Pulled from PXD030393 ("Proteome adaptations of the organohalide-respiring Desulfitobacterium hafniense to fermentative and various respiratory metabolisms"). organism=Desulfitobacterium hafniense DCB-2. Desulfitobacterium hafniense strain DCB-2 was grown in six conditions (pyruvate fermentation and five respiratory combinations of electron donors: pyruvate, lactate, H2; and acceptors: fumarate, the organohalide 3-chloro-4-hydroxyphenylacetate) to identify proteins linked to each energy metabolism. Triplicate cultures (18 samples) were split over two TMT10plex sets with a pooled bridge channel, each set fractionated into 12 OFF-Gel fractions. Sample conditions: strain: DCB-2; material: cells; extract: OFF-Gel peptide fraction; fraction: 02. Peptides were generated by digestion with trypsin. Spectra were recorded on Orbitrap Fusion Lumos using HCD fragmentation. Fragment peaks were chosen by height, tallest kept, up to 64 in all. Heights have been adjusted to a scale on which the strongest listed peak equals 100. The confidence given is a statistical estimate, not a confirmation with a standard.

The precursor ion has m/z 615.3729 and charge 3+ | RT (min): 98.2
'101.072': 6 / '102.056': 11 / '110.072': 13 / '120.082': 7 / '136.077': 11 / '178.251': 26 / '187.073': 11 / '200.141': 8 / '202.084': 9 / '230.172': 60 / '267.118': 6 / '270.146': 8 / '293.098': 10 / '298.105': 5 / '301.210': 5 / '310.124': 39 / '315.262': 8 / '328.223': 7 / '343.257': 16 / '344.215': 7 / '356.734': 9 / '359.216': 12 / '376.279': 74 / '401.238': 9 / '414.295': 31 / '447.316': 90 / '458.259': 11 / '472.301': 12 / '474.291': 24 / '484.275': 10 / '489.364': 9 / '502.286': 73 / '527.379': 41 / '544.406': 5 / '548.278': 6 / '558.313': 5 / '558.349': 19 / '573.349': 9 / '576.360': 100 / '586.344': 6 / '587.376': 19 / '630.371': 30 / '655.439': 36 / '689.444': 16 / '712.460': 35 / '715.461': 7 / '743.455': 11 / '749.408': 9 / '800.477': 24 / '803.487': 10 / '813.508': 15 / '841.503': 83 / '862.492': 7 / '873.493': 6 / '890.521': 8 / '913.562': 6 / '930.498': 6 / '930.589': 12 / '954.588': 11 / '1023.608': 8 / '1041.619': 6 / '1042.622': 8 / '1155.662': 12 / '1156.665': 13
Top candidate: (tmt)-IALQGELSNIEAK(tmt)
Posterior probability: 99%
Modifications: a TMT 6/10/11-plex tag on the N-terminus and a TMT 6/10/11-plex tag on K13; Elemental formula: C76[13C]8H144N18[15N]2O25; Calculated monoisotopic mass: 1843.0821 Da; Matched intensity: 60%; Bond coverage: 12 of 12; Source protein: DNA polymerase III PolC-type (polC, B8FYI4); Order taken from the database: none
Ion assignments:
'101.072': 6 = Imm-Q / '102.056': 11 = Imm-E / '110.072': 13 = none / '120.082': 7 = none / '136.077': 11 = none / '178.251': 26 = none / '187.073': 11 = internal GE / '200.141': 8 = none / '202.084': 9 = internal SN / '230.172': 60 = cleaved tag / '267.118': 6 = none / '270.146': 8 = none / '293.098': 10 = none / '298.105': 5 = none / '301.210': 5 = none / '310.124': 39 = none / '315.262': 8 = a1 / '328.223': 7 = none / '343.257': 16 = b1 / '344.215': 7 = none / '356.734': 9 = none / '359.216': 12 = none / '376.279': 74 = y1 / '401.238': 9 = none / '414.295': 31 = b2 / '447.316': 90 = y2 / '458.259': 11 = none / '472.301': 12 = none / '474.291': 24 = none / '484.275': 10 = none / '489.364': 9 = none / '502.286': 73 = none / '527.379': 41 = b3 / '544.406': 5 = none / '548.278': 6 = none / '558.313': 5 = y8-NH3++ / '558.349': 19 = y3-H2O / '573.349': 9 = none / '576.360': 100 = y3 / '586.344': 6 = none / '587.376': 19 = none / '630.371': 30 = none / '655.439': 36 = b4 / '689.444': 16 = y4 / '712.460': 35 = b5 / '715.461': 7 = none / '743.455': 11 = none / '749.408': 9 = none / '800.477': 24 = none / '803.487': 10 = y5 / '813.508': 15 = a6 / '841.503': 83 = b6 / '862.492': 7 = none / '873.493': 6 = y6-NH3 / '890.521': 8 = y6 / '913.562': 6 = none / '930.498': 6 = none / '930.589': 12 = none / '954.588': 11 = b7 / '1023.608': 8 = b8-H2O / '1041.619': 6 = b8 / '1042.622': 8 = none / '1155.662': 12 = b9 / '1156.665': 13 = b9 13C